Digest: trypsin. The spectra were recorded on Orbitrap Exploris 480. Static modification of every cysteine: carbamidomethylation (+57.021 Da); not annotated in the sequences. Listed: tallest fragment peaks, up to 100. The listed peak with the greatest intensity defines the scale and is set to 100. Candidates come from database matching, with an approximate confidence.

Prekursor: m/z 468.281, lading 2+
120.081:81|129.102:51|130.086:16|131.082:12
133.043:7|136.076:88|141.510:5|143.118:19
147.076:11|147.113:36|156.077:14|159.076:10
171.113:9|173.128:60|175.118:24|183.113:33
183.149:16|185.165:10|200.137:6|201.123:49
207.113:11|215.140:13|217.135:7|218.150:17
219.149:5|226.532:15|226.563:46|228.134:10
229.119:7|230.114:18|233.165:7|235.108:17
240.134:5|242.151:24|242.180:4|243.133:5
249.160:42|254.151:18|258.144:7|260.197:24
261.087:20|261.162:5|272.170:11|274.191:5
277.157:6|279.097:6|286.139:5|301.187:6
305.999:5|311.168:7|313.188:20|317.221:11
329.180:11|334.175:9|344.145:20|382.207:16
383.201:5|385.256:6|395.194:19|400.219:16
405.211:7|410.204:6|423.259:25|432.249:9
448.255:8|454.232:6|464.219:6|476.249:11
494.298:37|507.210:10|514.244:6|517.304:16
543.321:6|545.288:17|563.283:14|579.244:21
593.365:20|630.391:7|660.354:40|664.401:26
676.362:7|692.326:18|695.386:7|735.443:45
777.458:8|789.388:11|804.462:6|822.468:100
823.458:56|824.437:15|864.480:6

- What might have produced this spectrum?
  ISAAVAYLK
Confidence in the match: near certain

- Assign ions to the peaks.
  y8 = 822.47 | Imm-Y = 136.08 | a2 = 173.13 | y1-H2O = 129.10 | b2 = 201.12 | y7 = 735.44 | y4 = 494.30 | y1 = 147.11 | b2-H2O = 183.11 | y6 = 664.40 | y3 = 423.26 | y2 = 260.20 | int AAV = 242.15 | int AAVA = 313.19 | y5 = 593.37 | int SAA = 230.11 | b3-H2O = 254.15 | y1-NH3 = 130.09 | int SAAV = 329.18 | int VAY = 334.18 | b7 = 676.36 | int AVAY = 405.21 | y8-H2O = 804.46

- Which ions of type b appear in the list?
  b2 and b7.

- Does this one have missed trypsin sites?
  No missed cleavages.